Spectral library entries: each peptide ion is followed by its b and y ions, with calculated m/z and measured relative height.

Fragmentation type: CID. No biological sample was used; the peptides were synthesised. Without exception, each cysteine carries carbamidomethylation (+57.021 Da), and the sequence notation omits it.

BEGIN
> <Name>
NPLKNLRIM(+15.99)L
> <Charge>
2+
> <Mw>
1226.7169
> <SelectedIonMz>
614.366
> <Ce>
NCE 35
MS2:
212.103: 9 b2 / 279.137: 6 y2 / 284.166: 1 b5++ / 325.187: 24 b3 / 340.708: 3 b6++
388.228: 1 y6++ / 392.221: 7 y3 / 418.759: 7 b7++ / 452.276: 16 y7++ / 453.282: 10 b4
475.301: 9 b8++ / 508.818: 23 y8++ / 548.323: 96 y4 / 557.344: 73 y9++ / 567.325: 10 b5
661.407: 21 y5 / 680.409: 7 b6 / 775.449: 100 y6 / 836.510: 13 b7 / 903.544: 57 y7
949.594: 4 b8 / 1016.628: 7 y8 / 1096.630: 3 b9
END

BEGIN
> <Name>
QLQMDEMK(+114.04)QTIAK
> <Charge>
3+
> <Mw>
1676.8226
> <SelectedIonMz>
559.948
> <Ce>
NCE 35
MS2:
218.150: 16 y2 / 242.150: 4 b2 / 280.674: 1 y5++ / 331.234: 9 y3 / 370.208: 2 b3
401.743: 44 y6++ / 432.282: 27 y4 / 467.263: 33 y7++ / 501.249: 2 b4 / 531.784: 54 y8++
560.340: 5 y5 / 589.298: 58 y9++ / 616.276: 5 b5 / 623.781: 2 b9++ / 654.818: 100 y10++
674.305: 2 b10++ / 718.847: 31 y11++ / 730.847: 2 b11++ / 745.319: 5 b6 / 766.366: 3 b12++
775.389: 6 y12++ / 802.478: 13 y6 / 876.359: 7 b7 / 933.519: 3 y7
END

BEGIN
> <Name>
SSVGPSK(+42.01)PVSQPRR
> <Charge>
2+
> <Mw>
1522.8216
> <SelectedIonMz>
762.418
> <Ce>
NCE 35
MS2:
331.220: 4 y2 / 391.706: 5 b8++ / 420.246: 2 y7++ / 428.273: 13 y3 / 484.756: 5 b10++
505.299: 21 y8++ / 515.246: 7 b6 / 556.331: 16 y4 / 597.312: 45 b12++ / 625.852: 100 y11++
643.363: 10 y5 / 675.362: 23 b13++ / 685.352: 15 b7 / 718.902: 33 y13++ / 742.432: 9 y6
782.404: 4 b8 / 839.485: 52 y7 / 881.473: 5 b9 / 968.505: 1 b10 / 1009.590: 5 y8
1096.563: 4 b11 / 1193.616: 7 b12 / 1250.696: 3 y11 / 1349.717: 38 b13
END

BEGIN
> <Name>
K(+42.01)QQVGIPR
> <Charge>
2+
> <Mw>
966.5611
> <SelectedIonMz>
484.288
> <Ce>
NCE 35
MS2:
175.119: 6 y1 / 272.172: 100 y2 / 299.171: 33 b2 / 348.706: 2 b6++ / 385.256: 12 y3
399.235: 1 y7++ / 427.230: 13 b3 / 442.277: 41 y4 / 526.298: 24 b4 / 541.346: 21 y5
583.320: 6 b5 / 669.404: 55 y6 / 696.404: 49 b6 / 793.457: 2 b7 / 797.463: 5 y7
END

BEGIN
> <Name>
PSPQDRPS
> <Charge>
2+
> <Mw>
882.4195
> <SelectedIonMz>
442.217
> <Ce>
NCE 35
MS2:
185.092: 14 b2 / 341.169: 5 b6++ / 350.175: 100 y6++ / 359.204: 9 y3 / 389.696: 2 b7++
393.691: 3 y7++ / 410.203: 2 b4 / 474.231: 2 y4 / 525.230: 5 b5 / 602.289: 1 y5
681.331: 1 b6 / 699.342: 40 y6 / 786.374: 3 y7
END

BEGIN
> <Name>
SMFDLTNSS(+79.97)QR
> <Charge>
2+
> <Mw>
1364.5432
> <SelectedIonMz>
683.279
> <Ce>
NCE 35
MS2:
219.080: 9 b2 / 303.178: 10 y2 / 366.148: 10 b3 / 443.195: 3 y7++ / 470.176: 26 y3
481.175: 22 b4 / 500.708: 10 y8++ / 557.208: 24 y4 / 574.243: 100 y9++ / 594.259: 46 b5
639.763: 21 y10++ / 671.251: 46 y5 / 695.307: 14 b6 / 772.299: 87 y6 / 809.350: 18 b7
885.383: 31 y7 / 896.382: 10 b8 / 1000.410: 33 y8 / 1063.380: 3 b9 / 1147.478: 20 y9
1191.439: 4 b10
END

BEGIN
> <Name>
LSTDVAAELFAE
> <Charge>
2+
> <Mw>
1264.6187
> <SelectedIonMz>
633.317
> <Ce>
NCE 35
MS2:
201.123: 15 b2 / 366.166: 1 y3 / 479.250: 6 y4 / 516.266: 2 b5 / 587.304: 2 b6
608.293: 4 y5 / 658.341: 3 b7 / 679.330: 3 y6 / 750.367: 5 y7 / 787.383: 5 b8
900.467: 2 b9 / 1047.536: 5 b10 / 1065.510: 100 y10 / 1118.573: 2 b11
END

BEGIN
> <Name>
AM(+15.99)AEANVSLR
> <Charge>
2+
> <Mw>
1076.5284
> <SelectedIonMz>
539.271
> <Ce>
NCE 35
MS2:
175.119: 2 y1 / 219.080: 20 b2 / 288.203: 4 y2 / 290.117: 9 b3 / 375.235: 31 y3
419.159: 11 b4 / 430.235: 1 y8++ / 474.303: 10 y4 / 490.197: 10 b5 / 503.753: 15 y9++
588.346: 19 y5 / 604.240: 5 b6 / 659.383: 34 y6 / 703.308: 13 b7 / 788.426: 29 y7
790.340: 2 b8 / 859.463: 100 y8 / 903.424: 2 b9
END

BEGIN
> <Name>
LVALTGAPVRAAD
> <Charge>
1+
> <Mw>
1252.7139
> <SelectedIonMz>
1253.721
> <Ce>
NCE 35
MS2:
432.220: 2 y4 / 555.350: 2 b6 / 626.387: 4 b7 / 628.341: 10 y6 / 699.378: 8 y7
723.440: 1 b8 / 756.400: 11 y8 / 822.508: 3 b9 / 857.448: 7 y9 / 970.532: 9 y10
978.609: 38 b10 / 1041.569: 12 y11 / 1049.647: 17 b11 / 1120.684: 100 b12 / 1140.637: 6 y12
END

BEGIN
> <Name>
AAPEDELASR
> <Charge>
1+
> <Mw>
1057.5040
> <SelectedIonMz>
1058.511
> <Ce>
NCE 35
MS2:
446.272: 26 y4 / 575.315: 100 y5 / 613.246: 3 b6 / 690.342: 42 y6 / 726.330: 8 b7
797.368: 6 b8 / 819.384: 1 y7 / 884.400: 3 b9 / 916.437: 28 y8 / 987.474: 8 y9
END

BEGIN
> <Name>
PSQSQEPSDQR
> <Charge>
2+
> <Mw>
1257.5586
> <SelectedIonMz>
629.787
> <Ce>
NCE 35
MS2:
301.648: 2 y5++ / 303.178: 83 y2 / 313.151: 6 b3 / 400.183: 6 b4 / 418.204: 4 y3
473.715: 4 y8++ / 505.237: 3 y4 / 528.241: 19 b5 / 537.744: 10 y9++ / 581.260: 13 y10++
602.289: 99 y5 / 657.284: 35 b6 / 731.332: 26 y6 / 754.337: 5 b7 / 841.369: 5 b8
859.390: 12 y7 / 946.422: 29 y8 / 956.396: 100 b9 / 1074.481: 7 y9 / 1084.454: 3 b10
1161.513: 4 y10
END

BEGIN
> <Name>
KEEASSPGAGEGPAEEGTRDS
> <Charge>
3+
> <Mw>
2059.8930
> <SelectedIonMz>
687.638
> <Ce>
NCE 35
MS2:
221.077: 5 y2 / 377.178: 9 y3 / 387.187: 2 b3 / 393.685: 1 b8++ / 397.170: 1 y7++
429.204: 5 b9++ / 457.714: 5 b10++ / 458.225: 6 b4 / 478.226: 6 y4 / 481.215: 38 y9++
509.725: 28 y10++ / 522.236: 18 b11++ / 535.247: 31 y5 / 545.257: 9 b5 / 550.746: 28 b12++
574.247: 3 y11++ / 599.273: 2 b13++ / 602.757: 13 y12++ / 632.289: 27 b6 / 634.791: 10 b14++
638.276: 3 y13++ / 664.290: 26 y6 / 666.787: 6 y14++ / 699.313: 9 b15++ / 715.313: 26 y15++
729.341: 1 b7 / 758.829: 7 y16++ / 763.834: 22 b16++ / 786.363: 5 b8 / 792.345: 5 b17++
793.332: 22 y7 / 802.345: 5 y17++ / 837.864: 3 y18++ / 842.868: 13 b18++ / 857.400: 16 b9
864.369: 4 y8 / 902.385: 8 y19++ / 914.421: 7 b10 / 920.919: 100 b19++ / 961.422: 25 y9
966.906: 3 y20++ / 978.432: 13 b20++ / 1018.444: 17 y10 / 1043.464: 22 b11 / 1100.485: 18 b12
1147.486: 1 y11 / 1204.508: 3 y12 / 1268.575: 2 b14
END

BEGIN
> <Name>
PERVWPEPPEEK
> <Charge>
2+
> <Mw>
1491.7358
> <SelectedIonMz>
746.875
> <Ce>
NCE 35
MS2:
227.103: 1 b2 / 276.155: 3 y2 / 383.204: 4 b3 / 482.272: 3 b4 / 496.253: 2 b8++
502.251: 5 y4 / 544.780: 1 b9++ / 599.304: 79 y5 / 609.301: 2 b10++ / 633.828: 9 y10++
668.352: 22 b5 / 673.822: 5 b11++ / 698.349: 1 y11++ / 728.346: 12 y6 / 765.404: 3 b6
825.399: 10 y7 / 894.447: 100 b7 / 991.500: 5 b8 / 1011.478: 4 y8 / 1110.547: 2 y9
1217.595: 14 b10 / 1346.638: 6 b11
END

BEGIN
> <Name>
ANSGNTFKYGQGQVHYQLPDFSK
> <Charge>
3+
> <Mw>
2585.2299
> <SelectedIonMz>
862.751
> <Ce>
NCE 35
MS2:
297.150: 3 y5++ / 330.141: 4 b4 / 381.213: 35 y3 / 410.701: 1 b8++ / 444.184: 4 b5
492.233: 1 b9++ / 496.240: 6 y4 / 499.253: 3 y8++ / 520.743: 3 b10++ / 545.231: 4 b6
567.783: 22 y9++ / 584.773: 11 b11++ / 593.293: 58 y5 / 613.283: 3 b12++ / 617.317: 6 y10++
677.313: 11 b13++ / 681.346: 3 y11++ / 692.300: 24 b7 / 706.377: 34 y6 / 709.857: 11 y12++
726.847: 15 b14++ / 773.886: 8 y13++ / 795.376: 28 b15++ / 802.397: 57 y14++ / 820.395: 18 b8
834.436: 85 y7 / 876.908: 18 b16++ / 883.928: 43 y15++ / 940.937: 18 b17++ / 947.976: 34 y16++
983.458: 15 b9 / 997.499: 100 y8 / 1021.510: 14 y17++ / 1040.480: 8 b10 / 1046.006: 5 b19++
1072.034: 16 y18++ / 1103.519: 77 b20++ / 1129.055: 11 y19++ / 1134.558: 33 y9 / 1157.566: 9 y20++
1168.538: 16 b11 / 1177.053: 19 b21++ / 1201.082: 32 y21++ / 1220.569: 18 b22++ / 1225.560: 3 b12
1233.626: 10 y10 / 1258.104: 4 y22++ / 1353.618: 9 b13 / 1361.685: 3 y11 / 1418.706: 5 y12
1452.687: 14 b14 / 1589.745: 4 b15 / 1752.809: 1 b16
END